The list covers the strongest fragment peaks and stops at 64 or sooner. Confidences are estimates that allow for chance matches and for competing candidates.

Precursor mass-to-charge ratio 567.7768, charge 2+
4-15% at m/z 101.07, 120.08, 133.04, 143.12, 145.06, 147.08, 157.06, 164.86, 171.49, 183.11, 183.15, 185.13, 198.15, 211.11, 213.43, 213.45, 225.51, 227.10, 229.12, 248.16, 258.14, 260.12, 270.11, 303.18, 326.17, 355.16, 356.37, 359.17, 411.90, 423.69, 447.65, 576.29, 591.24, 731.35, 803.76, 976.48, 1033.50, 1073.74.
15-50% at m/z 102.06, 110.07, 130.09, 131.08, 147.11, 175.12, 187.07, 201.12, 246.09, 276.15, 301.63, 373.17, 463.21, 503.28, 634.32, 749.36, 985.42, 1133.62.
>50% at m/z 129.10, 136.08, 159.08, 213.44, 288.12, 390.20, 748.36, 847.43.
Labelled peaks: 147.11 y1 +K, 276.15 y2 +E, 390.20 y3 +N, 503.28 y4 +I, 634.32 y5 +M, 748.36 y6 +N, 847.43 y7 +V, 976.48 y8 +E, 1033.50 y9 +G, 159.08 b2 +TG, 288.12 b3 +E, 129.10 y1-H2O, 130.09 y1-NH3, 258.14 y2-H2O, 373.17 y3-NH3, 270.11 b3-H2O, 131.08 a2, 260.12 a3, 187.07 GE internal, 201.12 EV-CO internal, 211.11 EV-H2O internal, 229.12 EV internal, 246.09 NM internal, 359.17 NMI internal, 102.06 Imm-E
Matches:
1) TGEVNMINEK (0.99)
Calculated mass: 1133.5387 Da; Share of listed intensity explained: 59%; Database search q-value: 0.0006; Organism: Xenopus laevis; Neutral mass: 1133.539 Da

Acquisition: The sample was taken from Xenopus laevis. Conditions of this sample: material: calvaria bone (frontoparietal); time: stage NF60 (metamorphic tadpole). Protein cleavage by trypsin. The measurements were made on Q Exactive HF-X. Note that fragments of known charge are reported as if singly charged.